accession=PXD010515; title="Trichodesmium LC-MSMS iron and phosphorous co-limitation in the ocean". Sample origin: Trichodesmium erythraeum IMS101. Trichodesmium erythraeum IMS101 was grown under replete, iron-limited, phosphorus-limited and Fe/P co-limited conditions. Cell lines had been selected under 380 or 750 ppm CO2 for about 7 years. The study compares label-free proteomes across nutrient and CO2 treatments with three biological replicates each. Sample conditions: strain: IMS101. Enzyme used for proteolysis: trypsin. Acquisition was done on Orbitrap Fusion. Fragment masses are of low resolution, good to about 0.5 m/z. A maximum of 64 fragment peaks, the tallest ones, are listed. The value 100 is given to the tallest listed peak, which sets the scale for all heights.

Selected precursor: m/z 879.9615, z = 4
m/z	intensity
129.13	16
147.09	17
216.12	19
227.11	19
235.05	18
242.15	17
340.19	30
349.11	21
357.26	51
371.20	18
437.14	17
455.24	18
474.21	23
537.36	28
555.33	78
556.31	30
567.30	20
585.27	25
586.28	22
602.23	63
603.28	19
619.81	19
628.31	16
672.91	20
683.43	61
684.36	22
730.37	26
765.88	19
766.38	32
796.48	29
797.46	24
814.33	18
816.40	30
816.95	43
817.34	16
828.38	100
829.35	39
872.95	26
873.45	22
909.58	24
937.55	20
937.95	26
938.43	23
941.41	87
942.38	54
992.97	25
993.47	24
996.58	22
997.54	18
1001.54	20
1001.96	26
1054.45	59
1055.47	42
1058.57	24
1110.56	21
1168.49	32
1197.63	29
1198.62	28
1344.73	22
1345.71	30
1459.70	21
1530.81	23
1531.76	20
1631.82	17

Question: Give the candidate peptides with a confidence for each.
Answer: KSQEEPELINSM(ox)LQELTADFSNSLLKPTPLK
Probability correct: 99%

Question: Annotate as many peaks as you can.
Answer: 828.38 = b7 | 941.41 = b8 | 555.33 = y5 | 602.23 = b5 | 683.43 = y6 | 1054.45 = b9 or b28^3 | 942.38 = b8+i | 357.26 = y3 | 816.95 = y15^2 | 829.35 = b7+i | 766.38 = y14^2 | 1168.49 = b10 | 340.19 = y3-17 | 556.31 = y5+i | 1345.71 = y24^2 | 796.48 = y7 | 1197.63 = y11 | 537.36 = y5-18 | 730.37 = y13^2 | 872.95 = y16^2 | 1001.96 = y18^2 | 937.95 = y17^2 | 585.27 = b5-17 or b10^2 | 1058.57 = y19^2 or y28^3 | 909.58 = y8 | 1530.81 = y14 | 684.36 = y6+i | 996.58 = y9 | 1344.73 = y12 | 1110.56 = y10 | 1459.70 = y13 | 1531.76 = y14+i | 672.91 = y12^2 | 216.12 = b2 | 603.28 = b5+i | 455.24 = y8^2 or b4-18 | 147.09 = y1 | 242.15 = y2-18 | 1631.82 = y15 | 628.31 = b11^2 | 129.13 = y1-18

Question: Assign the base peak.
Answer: What appears at m/z 828.38 is b7, namely the first 7 residues (KSQEEPE), charge 1+.

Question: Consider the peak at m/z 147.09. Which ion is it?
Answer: Identity of m/z 147.09: y1 - the last residue (K), charge 1+.

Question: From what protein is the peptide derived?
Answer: Beta-ketoacyl synthase (Tery_3819, Q10Y11), residues 2109 to 2139.

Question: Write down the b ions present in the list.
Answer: b2, b5, b7, b8, b10 and b11.